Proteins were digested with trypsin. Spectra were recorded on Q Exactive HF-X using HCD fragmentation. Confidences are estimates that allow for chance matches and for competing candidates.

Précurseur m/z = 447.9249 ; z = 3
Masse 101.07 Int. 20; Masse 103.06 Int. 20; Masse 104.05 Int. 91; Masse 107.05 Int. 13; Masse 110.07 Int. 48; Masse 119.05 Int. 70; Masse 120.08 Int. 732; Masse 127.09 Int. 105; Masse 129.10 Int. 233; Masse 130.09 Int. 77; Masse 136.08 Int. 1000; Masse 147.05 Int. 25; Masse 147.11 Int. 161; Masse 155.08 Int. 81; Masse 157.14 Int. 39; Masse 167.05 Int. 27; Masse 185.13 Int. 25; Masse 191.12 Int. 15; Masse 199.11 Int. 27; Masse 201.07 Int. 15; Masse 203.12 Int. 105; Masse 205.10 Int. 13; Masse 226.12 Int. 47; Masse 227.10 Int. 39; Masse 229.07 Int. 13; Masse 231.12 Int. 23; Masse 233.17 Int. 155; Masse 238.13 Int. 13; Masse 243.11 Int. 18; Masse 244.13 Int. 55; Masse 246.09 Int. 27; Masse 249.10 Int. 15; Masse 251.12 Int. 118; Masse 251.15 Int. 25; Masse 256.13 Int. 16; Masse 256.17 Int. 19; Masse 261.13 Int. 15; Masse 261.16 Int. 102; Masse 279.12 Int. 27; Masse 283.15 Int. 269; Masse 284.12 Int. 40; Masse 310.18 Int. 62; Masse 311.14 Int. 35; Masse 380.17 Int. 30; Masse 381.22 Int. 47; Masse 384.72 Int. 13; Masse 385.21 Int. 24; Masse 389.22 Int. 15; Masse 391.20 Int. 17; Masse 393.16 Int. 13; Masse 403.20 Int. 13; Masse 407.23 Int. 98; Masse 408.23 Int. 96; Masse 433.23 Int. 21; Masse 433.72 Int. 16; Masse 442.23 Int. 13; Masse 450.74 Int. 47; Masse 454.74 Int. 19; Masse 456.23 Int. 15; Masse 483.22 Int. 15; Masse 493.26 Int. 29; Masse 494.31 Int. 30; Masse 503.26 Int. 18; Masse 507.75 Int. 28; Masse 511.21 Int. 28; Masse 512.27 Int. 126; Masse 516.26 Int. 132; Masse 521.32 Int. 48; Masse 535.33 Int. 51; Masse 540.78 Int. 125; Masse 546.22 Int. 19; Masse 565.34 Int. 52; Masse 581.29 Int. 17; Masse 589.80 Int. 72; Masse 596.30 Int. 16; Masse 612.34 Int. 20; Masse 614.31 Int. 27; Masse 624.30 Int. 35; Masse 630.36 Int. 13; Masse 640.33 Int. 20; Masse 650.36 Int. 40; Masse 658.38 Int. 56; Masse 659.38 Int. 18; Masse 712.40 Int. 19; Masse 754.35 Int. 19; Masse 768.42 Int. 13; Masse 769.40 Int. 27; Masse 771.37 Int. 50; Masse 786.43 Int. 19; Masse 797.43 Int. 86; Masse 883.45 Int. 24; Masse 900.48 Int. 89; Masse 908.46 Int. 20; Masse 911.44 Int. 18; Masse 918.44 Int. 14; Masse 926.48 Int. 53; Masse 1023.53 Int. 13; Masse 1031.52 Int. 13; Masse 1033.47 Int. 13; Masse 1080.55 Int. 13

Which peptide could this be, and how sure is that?
ALKDTTFALAYK
Estimated probability: 99%

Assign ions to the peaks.
136.08: immonium Y, 120.08: immonium F, 129.10: y1-H2O, 147.11: y1, 407.23: y7^2, 130.09: y1-NH3, 310.18: y2, 244.13: int KD, 565.34: y5, 381.22: y3, 157.14: a2, 185.13: b2, 612.34: b6-H2O, 256.17: int ALA, 630.36: b6
Apparently also in the isolation window: YFMNQHLFNK (3+, m/z 447.89): 261.16: y2, 311.14: b2, 408.23: y3, 521.32: y4, 786.43: y6, 900.48: y7, 1031.52: y8